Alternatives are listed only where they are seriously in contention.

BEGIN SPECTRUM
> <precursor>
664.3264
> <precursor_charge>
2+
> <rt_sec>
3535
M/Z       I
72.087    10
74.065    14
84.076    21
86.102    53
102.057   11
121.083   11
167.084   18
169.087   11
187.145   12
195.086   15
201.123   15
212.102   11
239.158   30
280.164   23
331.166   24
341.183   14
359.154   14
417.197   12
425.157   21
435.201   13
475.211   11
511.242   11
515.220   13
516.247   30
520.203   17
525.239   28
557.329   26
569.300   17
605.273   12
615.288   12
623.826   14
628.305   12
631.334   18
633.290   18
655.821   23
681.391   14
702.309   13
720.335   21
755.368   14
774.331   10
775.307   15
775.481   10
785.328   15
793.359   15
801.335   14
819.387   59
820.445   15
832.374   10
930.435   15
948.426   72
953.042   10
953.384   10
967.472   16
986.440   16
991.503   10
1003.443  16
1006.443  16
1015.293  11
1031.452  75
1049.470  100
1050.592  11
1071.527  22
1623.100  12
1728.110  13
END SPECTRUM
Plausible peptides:
- KEM[+15.9949]DLSVETLF (0.99)
Calculated monoisotopic mass: 1326.6377 Da; Error: +0.4 ppm; Matched intensity: 33%; Bonds covered: 5 of 10
Annotated peaks: [(520.203, "b4"), (633.290, "b5"), (819.387, "b7"), (948.426, "b8"), (1049.470, "b9"), (525.239, "b9^2"), (341.183, "b3-CH4SO"), (702.309, "b6-H2O"), (1031.452, "b9-H2O"), (417.197, "int SVET"), (102.057, "immonium E")]

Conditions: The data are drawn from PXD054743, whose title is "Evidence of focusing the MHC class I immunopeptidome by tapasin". Species: Homo sapiens. Non-denaturing cell lysis, MHC class I immunoaffinity purification with pan-HLA class I antibody W6/32, acid elution of peptides, fractionation into 9 peptide pools per line; DDA on a SCIEX TripleTOF 5600+. Sample details: strain: LCL 721.220; material: B-lymphoblast cell line; genotype: HLA-B*44:05 W147A mutant with tapasin; extract: MHC class I immunoaffinity purified peptides, acid eluted; fraction: 4. No protease digestion was performed before the peptides were measured. Acquired on TripleTOF 5600.